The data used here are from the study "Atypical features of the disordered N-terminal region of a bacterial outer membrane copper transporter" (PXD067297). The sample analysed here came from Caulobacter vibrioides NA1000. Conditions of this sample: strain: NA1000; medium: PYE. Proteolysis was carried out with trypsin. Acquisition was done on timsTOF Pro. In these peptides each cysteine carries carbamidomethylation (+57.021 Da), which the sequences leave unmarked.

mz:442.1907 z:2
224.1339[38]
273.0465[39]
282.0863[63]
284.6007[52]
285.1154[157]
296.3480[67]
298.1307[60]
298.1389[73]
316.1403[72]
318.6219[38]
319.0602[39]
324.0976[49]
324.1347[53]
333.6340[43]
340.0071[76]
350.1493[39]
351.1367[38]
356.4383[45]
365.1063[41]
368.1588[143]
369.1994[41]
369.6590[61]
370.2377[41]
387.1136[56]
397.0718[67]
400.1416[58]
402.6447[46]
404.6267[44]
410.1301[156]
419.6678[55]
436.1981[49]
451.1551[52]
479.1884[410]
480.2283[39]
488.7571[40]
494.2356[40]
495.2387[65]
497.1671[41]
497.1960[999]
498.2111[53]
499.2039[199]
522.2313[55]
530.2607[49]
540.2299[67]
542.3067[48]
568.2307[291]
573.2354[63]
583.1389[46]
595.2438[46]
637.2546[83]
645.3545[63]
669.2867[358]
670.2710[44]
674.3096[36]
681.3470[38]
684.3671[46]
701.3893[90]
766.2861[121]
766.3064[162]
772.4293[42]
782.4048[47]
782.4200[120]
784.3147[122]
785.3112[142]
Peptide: VDTAPDHE
Assignment confidence: almost certain
Molecular formula: C36H54N10O16; Monoisotopic mass: 882.3719 Da; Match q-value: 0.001; Neutral mass: 882.367 Da
Matched peaks:
mz,ion
285.1154,y2
298.1389,b3-H2O
400.1416,y3
479.1884,y4-H2O
497.1960,y4
568.2307,y5
669.2867,y6
766.3064,y7-H2O
784.3147,y7